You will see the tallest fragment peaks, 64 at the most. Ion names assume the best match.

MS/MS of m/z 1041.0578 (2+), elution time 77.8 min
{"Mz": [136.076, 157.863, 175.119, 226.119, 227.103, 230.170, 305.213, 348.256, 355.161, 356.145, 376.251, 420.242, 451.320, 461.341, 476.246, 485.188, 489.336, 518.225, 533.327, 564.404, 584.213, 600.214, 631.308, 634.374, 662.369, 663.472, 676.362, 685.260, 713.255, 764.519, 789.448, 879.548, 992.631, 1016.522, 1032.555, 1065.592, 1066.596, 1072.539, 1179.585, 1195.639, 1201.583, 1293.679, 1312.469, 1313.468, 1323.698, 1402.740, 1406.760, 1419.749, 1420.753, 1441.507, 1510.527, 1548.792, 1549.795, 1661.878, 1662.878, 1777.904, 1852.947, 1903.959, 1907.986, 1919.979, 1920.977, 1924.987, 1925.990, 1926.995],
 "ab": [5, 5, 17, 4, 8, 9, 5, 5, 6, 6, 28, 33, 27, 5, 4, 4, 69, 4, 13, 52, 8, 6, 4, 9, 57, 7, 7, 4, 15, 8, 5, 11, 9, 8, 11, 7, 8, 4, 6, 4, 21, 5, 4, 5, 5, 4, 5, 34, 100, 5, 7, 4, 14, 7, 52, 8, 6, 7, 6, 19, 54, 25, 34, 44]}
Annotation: 136.076: Imm-Y, 175.119: y(1), 226.119: PGA internal, 305.213: cleaved tag, 355.161: EPGA internal, 420.242: b(1), 476.246: y(4), 518.225: PGAEY internal, 533.327: b(2), 631.308: PGAEYI internal, 634.374: a(3), 662.369: b(3), 676.362: y(6), 789.448: y(7), 1016.522: b(7), 1032.555: precursor-NH3^2, 1065.592: y(9), 1066.596: y(9) M+1, 1179.585: b(8), 1419.749: y(13), 1548.792: y(14), 1661.878: y(15)
Top hit: (+304.21)-DLEPGAEYIISITAER
Probability correct: 99%
Mods: a TMTpro tag on the N-terminus | Formula: C86[13C]7H150N20[15N]2O31 | Calculated monoisotopic mass: 2080.1013 Da | Matched intensity: 26% | Cleavages seen: 9 of 15 | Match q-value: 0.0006 | Order not shown by the fragments: P4-E7, S11-I12, T13-E15

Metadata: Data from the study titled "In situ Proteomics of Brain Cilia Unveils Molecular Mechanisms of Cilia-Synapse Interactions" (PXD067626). The sample was obtained from Mus musculus. The peptides come from proteins digested with trypsin. MS/MS fragmentation: HCD.